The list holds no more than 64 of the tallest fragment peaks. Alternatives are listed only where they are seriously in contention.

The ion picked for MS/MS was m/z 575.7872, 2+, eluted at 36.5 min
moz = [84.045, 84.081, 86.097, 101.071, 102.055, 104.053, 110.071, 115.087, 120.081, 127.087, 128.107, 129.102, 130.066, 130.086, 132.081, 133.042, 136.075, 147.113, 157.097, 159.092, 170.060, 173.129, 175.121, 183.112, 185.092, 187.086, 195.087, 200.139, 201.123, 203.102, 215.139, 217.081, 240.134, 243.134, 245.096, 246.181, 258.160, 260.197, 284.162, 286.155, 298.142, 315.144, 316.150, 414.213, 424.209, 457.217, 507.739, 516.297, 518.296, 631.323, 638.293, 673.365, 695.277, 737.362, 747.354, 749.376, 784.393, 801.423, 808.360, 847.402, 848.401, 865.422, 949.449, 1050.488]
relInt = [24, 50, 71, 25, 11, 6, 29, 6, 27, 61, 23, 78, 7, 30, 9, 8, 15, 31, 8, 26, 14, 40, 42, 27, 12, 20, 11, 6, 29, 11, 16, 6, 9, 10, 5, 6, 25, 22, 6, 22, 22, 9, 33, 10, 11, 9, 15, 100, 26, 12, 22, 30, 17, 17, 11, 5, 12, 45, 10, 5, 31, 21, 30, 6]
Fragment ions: 84.045 (Imm-Q-NH3); 101.071 (Imm-Q); 104.053 (Imm-M); 159.092 (Imm-W); 175.121 (y1); 258.160 (a2); 286.155 (b2); 414.213 (b3); 424.209 (y8-H2O^2); 638.293 (y6); 673.365 (y7-CH4SO); 737.362 (y7); 747.354 (b6); 801.423 (y8-CH4SO); 847.402 (y8-H2O); 848.401 (y8-NH3); 865.422 (y8)
Plausible peptides:
1) VWQVSM(+15.99)AASR - 99%
Matched intensity: 27%
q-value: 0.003
Protein: Small ribosomal subunit protein RACK1 (DPMN_025472, A0A9D4LPD0)
Observed mass: 1149.560 Da
Stretches of unproven order: V1-W2, S5-M6, A7-S9

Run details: Taxon: Dreissena polymorpha. Enzymatic digestion was performed using trypsin. Instrument used: Q Exactive.